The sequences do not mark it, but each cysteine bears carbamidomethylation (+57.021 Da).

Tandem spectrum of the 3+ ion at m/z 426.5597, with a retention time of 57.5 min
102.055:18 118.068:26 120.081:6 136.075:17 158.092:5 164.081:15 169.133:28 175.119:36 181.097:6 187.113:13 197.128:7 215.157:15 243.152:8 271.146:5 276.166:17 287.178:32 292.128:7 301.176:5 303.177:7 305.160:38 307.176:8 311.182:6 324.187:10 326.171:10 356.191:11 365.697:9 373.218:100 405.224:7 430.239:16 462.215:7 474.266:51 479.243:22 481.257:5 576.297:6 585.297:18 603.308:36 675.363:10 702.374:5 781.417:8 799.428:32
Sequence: TTTGTATVATTPR
Certainty: toss-up
Lower-ranked matches: none in contention
Assigned peaks: 175.119 y1 +R; 373.218 y3 +TP; 187.113 y3^2; 474.266 y4 +T; 462.215 b5; 158.092 y1-NH3; 356.191 y3-NH3; 799.428 y8-NH3

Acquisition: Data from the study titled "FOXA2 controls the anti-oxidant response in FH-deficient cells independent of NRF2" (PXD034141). Taxon: Mus musculus. Recorded for this sample: strain: Fh1-/- clone 1 cell line; material: cells; genotype: Fh1 knockout; time: 48 hours culture; extract: RIME immunoprecipitation, on-bead tryptic digest. The digestion used trypsin. Instrument used: Q Exactive HF. Fragmentation used: HCD.